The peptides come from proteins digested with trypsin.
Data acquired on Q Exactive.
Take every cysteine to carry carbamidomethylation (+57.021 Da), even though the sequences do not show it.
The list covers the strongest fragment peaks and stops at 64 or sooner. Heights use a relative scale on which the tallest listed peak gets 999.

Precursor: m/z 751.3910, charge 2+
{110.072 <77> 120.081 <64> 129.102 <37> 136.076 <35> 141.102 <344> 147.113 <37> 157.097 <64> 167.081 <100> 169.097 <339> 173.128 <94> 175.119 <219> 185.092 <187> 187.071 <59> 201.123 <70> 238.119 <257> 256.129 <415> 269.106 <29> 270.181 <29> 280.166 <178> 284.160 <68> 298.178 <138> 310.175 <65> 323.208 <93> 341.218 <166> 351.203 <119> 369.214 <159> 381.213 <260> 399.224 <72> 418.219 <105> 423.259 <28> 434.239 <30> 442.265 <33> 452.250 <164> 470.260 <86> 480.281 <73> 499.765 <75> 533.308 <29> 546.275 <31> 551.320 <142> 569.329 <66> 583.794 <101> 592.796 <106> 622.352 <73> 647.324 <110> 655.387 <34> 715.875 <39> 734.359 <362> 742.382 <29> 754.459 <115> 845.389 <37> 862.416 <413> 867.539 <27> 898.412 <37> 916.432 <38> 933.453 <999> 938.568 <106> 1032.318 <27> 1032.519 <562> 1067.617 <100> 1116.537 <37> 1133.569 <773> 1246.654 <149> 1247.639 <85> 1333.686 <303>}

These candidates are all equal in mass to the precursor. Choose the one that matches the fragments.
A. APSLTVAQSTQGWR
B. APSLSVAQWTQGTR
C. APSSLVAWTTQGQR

A.

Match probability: 99%
Assignments:
  175.12 y1 +R
  418.22 y3 +GW
  546.28 y4 +Q
  647.32 y5 +T
  734.36 y6 +S
  862.42 y7 +Q
  933.45 y8 +A
  1032.52 y9 +V
  1133.57 y10 +T
  1246.65 y11 +L
  1333.69 y12 +S
  715.88 y13++ +P
  169.10 b2 +AP
  256.13 b3 +S
  369.21 b4 +L
  470.26 b5 +T
  569.33 b6 +V
  845.39 y7-NH3
  916.43 y8-NH3
  1116.54 y10-NH3
  238.12 b3-H2O
  351.20 b4-H2O
  452.25 b5-H2O
  551.32 b6-H2O
  622.35 b7-H2O
  141.10 a2
  341.22 a4
  442.27 a5
  742.38 parent-H2O++
  157.10 internal PS-CO
  167.08 internal PS-H2O
  173.13 internal SL-CO
  185.09 internal PS
  201.12 internal SL
  280.17 internal PSL-H2O
  298.18 internal PSL
  399.22 internal PSLT